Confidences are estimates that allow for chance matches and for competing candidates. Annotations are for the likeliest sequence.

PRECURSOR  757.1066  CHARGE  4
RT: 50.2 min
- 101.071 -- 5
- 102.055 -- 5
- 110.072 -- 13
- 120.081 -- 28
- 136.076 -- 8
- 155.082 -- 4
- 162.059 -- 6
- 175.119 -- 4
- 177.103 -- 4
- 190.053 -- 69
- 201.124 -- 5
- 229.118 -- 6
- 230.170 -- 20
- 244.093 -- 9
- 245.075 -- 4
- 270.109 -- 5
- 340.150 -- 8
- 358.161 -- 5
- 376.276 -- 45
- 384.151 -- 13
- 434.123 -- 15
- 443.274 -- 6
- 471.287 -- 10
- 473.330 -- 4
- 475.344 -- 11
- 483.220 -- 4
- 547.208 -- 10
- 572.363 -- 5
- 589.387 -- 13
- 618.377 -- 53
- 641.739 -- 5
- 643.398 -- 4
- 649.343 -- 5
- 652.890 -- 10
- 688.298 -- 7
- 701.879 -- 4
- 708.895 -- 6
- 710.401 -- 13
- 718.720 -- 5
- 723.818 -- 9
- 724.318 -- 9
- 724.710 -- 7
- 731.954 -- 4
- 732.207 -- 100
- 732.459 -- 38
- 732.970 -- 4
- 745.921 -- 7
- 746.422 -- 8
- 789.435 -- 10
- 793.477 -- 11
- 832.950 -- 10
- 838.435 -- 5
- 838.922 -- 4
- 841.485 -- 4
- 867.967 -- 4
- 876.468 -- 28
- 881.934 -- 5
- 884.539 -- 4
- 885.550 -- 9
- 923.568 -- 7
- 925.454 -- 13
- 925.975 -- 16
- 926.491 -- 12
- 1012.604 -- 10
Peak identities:
mz,ion
376.276,y1
443.274,y6 2+
618.377,y9 2+
701.879,y10 2+
881.934,y14 2+
925.454,y15 2+
190.053,b1
434.123,b3
547.208,b4
652.890,y10-H3PO4 2+
710.401,y11-H3PO4 2+
745.921,y12-H3PO4 2+
789.435,y13-H3PO4 2+
832.950,y14-H3PO4 2+
876.468,y15-H3PO4 2+
162.059,a1
201.124,int SL
229.118,int DI
244.093,int DQ
245.075,int ED
340.150,int EDI-H2O
358.161,int EDI
101.071,imm(Q)
102.055,imm(E)
120.081,imm(F)
230.170,cleaved tag
746.422,y12-H3PO4 2+ isotope
Top candidate: (ac)-M(ox)EDIDQSSLVSSSADS(ph)PPRPPPAFK(tmt)
P(correct): 99%
Close rivals: none in contention
PTMs: acetylation on the N-terminus, oxidation on M1, phosphorylation on S16 and a TMT 6/10/11-plex tag on K25
Molecular formula: C124[13C]4H203N31[15N]O48PS
Theoretical neutral mass: 3024.3990 Da
Matched intensity: 51%
Bond coverage: 9 of 24
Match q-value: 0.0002
From protein: Reticulon-4 (Rtn4, Q99P72)
Location: 1-25
Measured neutral mass: 3024.397 Da
Order not shown by the fragments: E2-D3, D5-V10, S12-D15, P17-R19, P20-F24

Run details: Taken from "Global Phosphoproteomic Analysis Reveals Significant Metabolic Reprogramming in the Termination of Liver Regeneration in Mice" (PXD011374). The sample was taken from Mus musculus. The sample: material: liver; extract: phosphopeptides (IMAC enrichment). For digestion, trypsin was used. Acquired on Q Exactive Plus with HCD.